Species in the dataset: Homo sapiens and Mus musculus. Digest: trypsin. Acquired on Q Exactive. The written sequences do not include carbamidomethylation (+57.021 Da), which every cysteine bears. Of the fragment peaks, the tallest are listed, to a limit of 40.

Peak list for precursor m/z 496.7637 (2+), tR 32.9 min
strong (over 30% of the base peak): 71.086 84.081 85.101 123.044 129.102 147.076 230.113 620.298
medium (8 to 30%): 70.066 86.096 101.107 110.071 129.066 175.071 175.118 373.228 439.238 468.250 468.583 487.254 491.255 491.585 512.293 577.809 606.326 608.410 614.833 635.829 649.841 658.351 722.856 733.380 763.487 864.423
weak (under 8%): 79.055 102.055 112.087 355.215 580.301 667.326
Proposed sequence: KMLPSSSSR (prob. 99%)
Calculated monoisotopic mass: 991.5121 Da | Error: +0.8 ppm | Matched intensity: 27% | Cleavages seen: 4 of 8 | Order not shown by the fragments: P4-S8
Fragment assignments: 70.066 (Imm-P), 84.081 (Imm-K-NH3), 86.096 (Imm-L/I), 101.107 (a1), 112.087 (Imm-R-NH3), 175.118 (y1), 355.215 (b3-H2O), 373.228 (b3), 620.298 (y6), 733.380 (y7), 864.423 (y8)